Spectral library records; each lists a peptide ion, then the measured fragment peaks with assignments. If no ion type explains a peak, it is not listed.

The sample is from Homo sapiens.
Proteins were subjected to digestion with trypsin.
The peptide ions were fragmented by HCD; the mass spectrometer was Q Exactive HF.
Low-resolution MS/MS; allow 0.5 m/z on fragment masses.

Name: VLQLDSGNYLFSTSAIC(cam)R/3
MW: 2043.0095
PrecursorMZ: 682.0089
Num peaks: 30
120.21 17 immonium F
136.10 71 immonium Y
175.07 23 y1
185.17 36 a2
213.20 16 b2
318.13 24 y2-NH3
335.18 18 y2
341.18 30 b3
431.23 15 y3-NH3
448.20 32 y3
454.30 7 b4
519.27 32 y4
520.25 12 y4 M+1
569.26 12 b5
606.28 51 y5
607.25 21 y5 M+1
707.31 38 y6
708.36 15 y6 M+1
776.42 7 y7-H2O
794.40 90 y7
795.35 32 y7 M+1
827.45 20 b8
828.43 13 b8 M+1
941.44 100 y8
942.41 52 y8 M+1
972.54 8 b9-H2O
990.48 42 b9
991.43 21 b9 M+1
1054.52 12 y9
1055.51 8 y9 M+1
Confidence: 99%

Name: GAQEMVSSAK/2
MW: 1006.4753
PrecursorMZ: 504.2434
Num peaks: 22
129.11 62 b2
147.09 41 y1
200.11 17 y2-H2O
229.16 7 a3
240.10 17 b3-NH3
257.14 18 b3
305.18 32 y3
374.16 9 y4-H2O
386.16 7 b4
392.22 100 y4
393.21 8 y4 M+1
473.30 7 y5-H2O
491.28 49 y5
622.31 57 y6
623.26 9 y6 M+1
733.35 15 y7-H2O
751.34 58 y7
752.38 11 y7 M+1
773.33 7 b8-NH3
790.35 37 b8
791.36 23 b8 M+1
879.44 13 y8
Confidence: 99%